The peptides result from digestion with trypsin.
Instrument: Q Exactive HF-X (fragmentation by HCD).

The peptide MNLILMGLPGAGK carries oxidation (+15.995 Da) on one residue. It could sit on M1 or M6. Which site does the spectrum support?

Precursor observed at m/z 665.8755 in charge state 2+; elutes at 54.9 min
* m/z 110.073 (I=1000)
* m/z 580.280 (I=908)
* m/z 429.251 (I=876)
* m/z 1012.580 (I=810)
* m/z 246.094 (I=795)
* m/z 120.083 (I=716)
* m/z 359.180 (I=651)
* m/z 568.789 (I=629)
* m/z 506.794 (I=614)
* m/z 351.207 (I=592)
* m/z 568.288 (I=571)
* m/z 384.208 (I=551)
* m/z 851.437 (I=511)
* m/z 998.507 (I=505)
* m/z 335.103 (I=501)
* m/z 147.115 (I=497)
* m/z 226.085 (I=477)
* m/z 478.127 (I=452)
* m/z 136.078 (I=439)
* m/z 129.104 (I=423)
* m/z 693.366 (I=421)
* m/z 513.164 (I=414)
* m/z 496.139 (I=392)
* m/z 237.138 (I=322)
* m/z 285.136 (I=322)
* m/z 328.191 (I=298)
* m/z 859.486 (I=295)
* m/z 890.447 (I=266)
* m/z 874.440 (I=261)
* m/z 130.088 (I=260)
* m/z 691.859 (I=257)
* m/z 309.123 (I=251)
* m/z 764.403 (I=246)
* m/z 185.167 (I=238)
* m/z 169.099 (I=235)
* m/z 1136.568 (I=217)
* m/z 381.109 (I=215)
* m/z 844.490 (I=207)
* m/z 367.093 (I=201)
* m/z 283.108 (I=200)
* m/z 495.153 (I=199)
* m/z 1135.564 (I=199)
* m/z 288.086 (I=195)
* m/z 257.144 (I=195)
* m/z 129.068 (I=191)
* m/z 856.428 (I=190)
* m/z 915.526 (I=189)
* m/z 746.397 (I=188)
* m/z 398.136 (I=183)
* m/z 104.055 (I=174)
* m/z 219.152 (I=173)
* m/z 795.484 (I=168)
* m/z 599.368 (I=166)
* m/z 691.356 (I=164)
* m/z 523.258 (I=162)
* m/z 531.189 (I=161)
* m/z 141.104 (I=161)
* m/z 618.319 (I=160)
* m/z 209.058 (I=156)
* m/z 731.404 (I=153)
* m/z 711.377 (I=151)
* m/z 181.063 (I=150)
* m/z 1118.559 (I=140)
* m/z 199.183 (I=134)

Supporting ion data: b(2) at 246.094, b(3) at 359.180 and y(9) at 859.486. Fit: M6, not M1. Answer: M6 (MNLILM(ox)GLPGAGK).

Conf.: firm, 99%
Fragment ions:
M immonium	104.055
y(1)-H2O	129.104
y(1)-NH3	130.088
y(1)	147.115
b(2)	246.094
b(3)	359.180
y(5)	429.251
y(8)	746.397
y(9)-CH4SO	795.484
y(9)	859.486